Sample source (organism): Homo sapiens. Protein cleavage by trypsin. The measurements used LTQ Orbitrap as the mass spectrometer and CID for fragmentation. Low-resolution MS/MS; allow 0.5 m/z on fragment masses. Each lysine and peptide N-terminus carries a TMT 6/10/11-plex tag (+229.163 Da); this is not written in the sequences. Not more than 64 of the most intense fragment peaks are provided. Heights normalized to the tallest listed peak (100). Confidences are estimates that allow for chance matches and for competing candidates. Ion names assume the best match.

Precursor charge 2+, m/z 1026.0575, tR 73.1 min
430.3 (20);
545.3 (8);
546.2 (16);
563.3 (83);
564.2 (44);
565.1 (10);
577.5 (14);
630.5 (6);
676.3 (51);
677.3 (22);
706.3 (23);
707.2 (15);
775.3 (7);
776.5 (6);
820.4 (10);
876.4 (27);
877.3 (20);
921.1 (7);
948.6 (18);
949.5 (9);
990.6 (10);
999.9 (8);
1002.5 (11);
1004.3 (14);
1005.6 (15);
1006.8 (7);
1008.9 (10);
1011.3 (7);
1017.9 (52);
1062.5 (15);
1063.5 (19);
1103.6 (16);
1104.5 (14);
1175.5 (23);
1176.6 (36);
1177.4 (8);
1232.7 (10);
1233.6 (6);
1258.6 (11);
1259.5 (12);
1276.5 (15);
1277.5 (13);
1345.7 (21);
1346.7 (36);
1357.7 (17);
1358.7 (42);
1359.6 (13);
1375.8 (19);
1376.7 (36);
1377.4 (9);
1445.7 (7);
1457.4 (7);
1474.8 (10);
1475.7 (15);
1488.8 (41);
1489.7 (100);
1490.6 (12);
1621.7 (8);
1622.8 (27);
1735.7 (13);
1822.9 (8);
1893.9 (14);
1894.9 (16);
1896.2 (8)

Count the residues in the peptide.
Its length is 16 residues.

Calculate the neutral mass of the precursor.
2050.100 Da, where the mass equals 2 times (m/z − 1.00728).

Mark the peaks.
{"b2": 430.3, "y5-H2O": 545.3, "y5-NH3": 546.2, "y5": 563.3, "b3": 577.5, "y6": 676.3, "y6 13C": 677.3, "b4": 706.3, "y7": 775.3, "b5": 820.4, "y8": 876.4, "parent-NH3²⁺": 1017.9, "b7": 1062.5, "y10": 1103.6, "y10 13C": 1104.5, "b8": 1175.5, "b9-H2O": 1258.6, "b9-NH3": 1259.5, "b9": 1276.5, "b9 13C": 1277.5, "y12": 1345.7, "b10-H2O": 1357.7, "b10-NH3": 1358.7, "b10-NH3 13C": 1359.6, "b10": 1375.8, "y13": 1474.8, "b11": 1488.8, "y14": 1621.7}

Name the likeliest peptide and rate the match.
SLFENQNITVIPSGFR (very strong)

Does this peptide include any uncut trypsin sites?
Missed cleavages: none.